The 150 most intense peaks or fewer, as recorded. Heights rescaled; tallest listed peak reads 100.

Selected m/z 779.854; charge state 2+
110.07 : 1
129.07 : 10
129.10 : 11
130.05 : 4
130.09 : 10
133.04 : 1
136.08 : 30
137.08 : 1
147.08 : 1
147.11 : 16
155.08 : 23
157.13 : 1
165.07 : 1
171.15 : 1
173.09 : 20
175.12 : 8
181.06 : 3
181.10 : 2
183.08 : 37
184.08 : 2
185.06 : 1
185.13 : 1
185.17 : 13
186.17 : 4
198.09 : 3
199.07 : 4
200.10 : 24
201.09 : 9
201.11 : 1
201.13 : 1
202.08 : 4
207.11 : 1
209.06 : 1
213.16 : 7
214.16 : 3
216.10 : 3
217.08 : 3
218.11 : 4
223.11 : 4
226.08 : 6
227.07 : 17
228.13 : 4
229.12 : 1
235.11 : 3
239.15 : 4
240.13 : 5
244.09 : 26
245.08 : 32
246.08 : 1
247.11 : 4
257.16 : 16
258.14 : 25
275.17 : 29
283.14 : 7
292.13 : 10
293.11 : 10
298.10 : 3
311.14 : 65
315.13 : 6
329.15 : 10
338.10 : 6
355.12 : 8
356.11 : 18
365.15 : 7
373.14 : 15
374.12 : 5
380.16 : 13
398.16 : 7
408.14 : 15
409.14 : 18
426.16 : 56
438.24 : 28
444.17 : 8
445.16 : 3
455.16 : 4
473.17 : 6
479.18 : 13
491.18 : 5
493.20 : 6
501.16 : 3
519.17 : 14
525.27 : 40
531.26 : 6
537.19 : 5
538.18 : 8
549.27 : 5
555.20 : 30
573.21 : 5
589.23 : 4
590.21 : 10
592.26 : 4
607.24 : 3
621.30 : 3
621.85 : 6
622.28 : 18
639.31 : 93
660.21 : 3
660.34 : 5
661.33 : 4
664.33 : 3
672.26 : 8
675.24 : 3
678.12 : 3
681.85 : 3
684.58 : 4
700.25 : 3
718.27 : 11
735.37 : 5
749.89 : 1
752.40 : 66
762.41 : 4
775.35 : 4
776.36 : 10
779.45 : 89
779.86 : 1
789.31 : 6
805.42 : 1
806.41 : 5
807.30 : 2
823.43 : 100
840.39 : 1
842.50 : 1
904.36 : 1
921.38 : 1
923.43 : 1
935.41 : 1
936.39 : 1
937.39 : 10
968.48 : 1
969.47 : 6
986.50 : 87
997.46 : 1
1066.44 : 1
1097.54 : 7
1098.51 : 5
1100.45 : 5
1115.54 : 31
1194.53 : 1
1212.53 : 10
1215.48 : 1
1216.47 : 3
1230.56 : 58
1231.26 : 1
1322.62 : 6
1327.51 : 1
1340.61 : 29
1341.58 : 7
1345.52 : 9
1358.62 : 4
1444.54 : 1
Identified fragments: 147.11 is y1+ +K, 275.17 is y2+ +Q, 438.24 is y3+ +Y, 525.27 is y4+ +S, 639.31 is y5+ +N, 752.40 is y6+ +I, 823.43 is y7+ +A, 986.50 is y8+ +Y, 1115.54 is y9+ +E, 1230.56 is y10+ +D, 1358.62 is y11+ +Q, 201.09 is b2+ +EA, 329.15 is b3+ +Q, 444.17 is b4+ +D, 129.10 is y1-H2O+, 130.09 is y1-NH3+, 257.16 is y2-H2O+, 258.14 is y2-NH3+, 621.30 is y5-H2O+, 622.28 is y5-NH3+, 735.37 is y6-NH3+, 805.42 is y7-H2O+, 806.41 is y7-NH3+, 968.48 is y8-H2O+, 969.47 is y8-NH3+, 1097.54 is y9-H2O+, 1098.51 is y9-NH3+, 549.27 is y9-H2O++, 1340.61 is y11-H2O+, 183.08 is b2-H2O+, 311.14 is b3-H2O+, 426.16 is b4-H2O+, 555.20 is b5-H2O+, 718.27 is b6-H2O+, 789.31 is b7-H2O+, 173.09 is a2+, 157.13 is internal AI-CO, 185.13 is internal AI, 200.10 is internal AQ, 202.08 is internal NS, 207.11 is internal YA-CO, 216.10 is internal QD-CO, 217.08 is internal DE-CO, 227.07 is internal DE-H2O, 228.13 is internal IN, 235.11 is internal YA, 244.09 is internal QD, 245.08 is internal DE, 292.13 is internal YQ, 293.11 is internal EY, 315.13 is internal AQD, 355.12 is internal QDE-H2O, 365.15 is internal NSY, 373.14 is internal QDE, 408.14 is internal DEY, 479.18 is internal DEYA, 493.20 is internal NSYQ, 136.08 is imm Y, 137.08 is imm Y iso1, 184.08 is b2-H2O+ iso1, 201.11 is internal AQ iso1, 246.08 is internal DE iso1
Plausible peptides:
#1 EAQDEYAINSYQK | near certain
Mods: none; Elemental formula: C67H99N17O26; Calculated monoisotopic mass: 1557.6947 Da; Matched intensity: 71%; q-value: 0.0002; Species: Sordaria macrospora; Measured neutral mass: 1557.693 Da; Order not fixed by the main ion series: E1-A2

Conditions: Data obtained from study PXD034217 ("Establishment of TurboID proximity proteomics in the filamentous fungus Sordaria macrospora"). Origin (species): Sordaria macrospora. Conditions of this sample: material: mycelium; medium: Sordaria Westergaard's medium with 50 nM biotin and 40 mg/L arginine; time: 4 days growth; treatment: biotin boost 10 µM, 30 min; extract: biotin affinity purification (Strep-Tactin). The enzyme used for digestion was trypsin. The data come from Q Exactive HF. Note that fragments of known charge are reported as if singly charged.